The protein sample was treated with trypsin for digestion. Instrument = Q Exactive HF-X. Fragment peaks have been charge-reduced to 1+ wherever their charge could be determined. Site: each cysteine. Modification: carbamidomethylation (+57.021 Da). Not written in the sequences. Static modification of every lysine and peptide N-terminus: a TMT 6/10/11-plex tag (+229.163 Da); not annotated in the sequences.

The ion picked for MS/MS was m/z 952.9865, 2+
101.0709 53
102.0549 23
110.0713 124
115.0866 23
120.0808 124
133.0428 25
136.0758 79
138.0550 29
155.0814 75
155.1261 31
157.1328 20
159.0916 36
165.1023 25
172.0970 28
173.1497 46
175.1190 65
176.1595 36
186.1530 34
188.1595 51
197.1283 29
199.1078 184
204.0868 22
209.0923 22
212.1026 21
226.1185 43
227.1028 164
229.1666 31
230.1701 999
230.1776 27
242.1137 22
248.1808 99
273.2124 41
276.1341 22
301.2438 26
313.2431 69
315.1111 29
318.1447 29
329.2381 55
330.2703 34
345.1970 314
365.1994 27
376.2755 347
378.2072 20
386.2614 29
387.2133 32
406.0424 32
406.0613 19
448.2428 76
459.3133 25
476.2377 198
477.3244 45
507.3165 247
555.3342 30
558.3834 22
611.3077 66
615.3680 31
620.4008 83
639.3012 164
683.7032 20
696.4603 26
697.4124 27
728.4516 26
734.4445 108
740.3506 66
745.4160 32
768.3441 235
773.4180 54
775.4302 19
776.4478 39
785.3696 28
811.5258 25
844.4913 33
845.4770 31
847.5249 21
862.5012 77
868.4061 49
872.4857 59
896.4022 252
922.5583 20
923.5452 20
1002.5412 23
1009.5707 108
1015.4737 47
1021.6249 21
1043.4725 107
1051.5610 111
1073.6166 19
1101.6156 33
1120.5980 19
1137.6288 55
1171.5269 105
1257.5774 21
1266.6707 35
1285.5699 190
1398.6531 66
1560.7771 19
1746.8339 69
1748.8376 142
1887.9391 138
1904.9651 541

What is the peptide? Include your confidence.
DMYEQFQNIMK (confidence 0.99)

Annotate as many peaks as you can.
Imm-Q at 101.0709, Imm-E at 102.0549, Imm-F at 120.0808, Imm-Y at 136.0758, tag ion at 230.1701, b_1 at 345.1970, y_1 at 376.2755, a_2 at 448.2428, b_2 at 476.2377, y_2 at 507.3165, a_3 at 611.3077, y_3 at 620.4008, b_3 at 639.3012, y_4 at 734.4445, a_4 at 740.3506, b_4 at 768.3441, y_5-NH3 at 845.4770, y_5 at 862.5012, a_5 at 868.4061, b_5 at 896.4022, y_6 at 1009.5707, a_6 at 1015.4737, b_6 at 1043.4725, y_7-NH3 at 1120.5980, y_7 at 1137.6288, b_7 at 1171.5269, a_8 at 1257.5774, y_8 at 1266.6707, b_8 at 1285.5699, b_9 at 1398.6531, y_10 at 1560.7771, precursor at 1904.9651